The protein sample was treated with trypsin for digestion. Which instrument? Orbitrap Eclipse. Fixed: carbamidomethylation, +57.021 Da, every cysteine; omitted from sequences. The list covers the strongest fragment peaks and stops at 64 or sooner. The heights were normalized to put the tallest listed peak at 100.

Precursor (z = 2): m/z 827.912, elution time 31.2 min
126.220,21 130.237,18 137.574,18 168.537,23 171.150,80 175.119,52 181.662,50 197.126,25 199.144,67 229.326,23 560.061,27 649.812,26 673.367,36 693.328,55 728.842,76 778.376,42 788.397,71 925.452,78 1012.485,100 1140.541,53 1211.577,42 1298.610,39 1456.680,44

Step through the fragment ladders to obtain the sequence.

The precursor's neutral mass is 1653.809 Da, given m/z 827.912 and charge 2+.

From the C-terminus, the y series, with water plus one proton (19.018) as its origin:
y1 175.119: +156.101 = R
y? 673.367: +498.248 = a gap (residues unknown)
y? 788.397: +115.030 = D
y? 925.452: +137.055 = H
y? 1012.485: +87.033 = S
y? 1140.541: +128.056 = Q
y? 1211.577: +71.036 = A
y? 1298.610: +87.033 = S
y? 1456.680: +158.070 = possibly A + S, or G + T
The gap from the last y ion to the whole peptide (MH+) is 198.14, which corresponds to tentatively V + V

What the steps support is <198.14><158.070>SAQSHD<498.248>R; they leave the rest open.

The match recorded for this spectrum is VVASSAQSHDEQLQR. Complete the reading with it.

198.14 = VV (calculated 198.137)
158.070 = AS (calculated 158.069)
498.248 = EQLQ (calculated 498.244)
Its calculated mass is 1653.807 Da, and the precursor gives 1653.809.

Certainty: almost certain
Matched peaks: 175.12 = y1 | 673.37 = y5 | 788.40 = y6 | 925.45 = y7 | 1012.49 = y8 | 1140.54 = y9 | 1211.58 = y10 | 1298.61 = y11 | 649.81 = y11++ | 693.33 = y12++ | 1456.68 = y13 | 728.84 = y13++ | 778.38 = y14++ | 199.14 = b2 | 171.15 = a2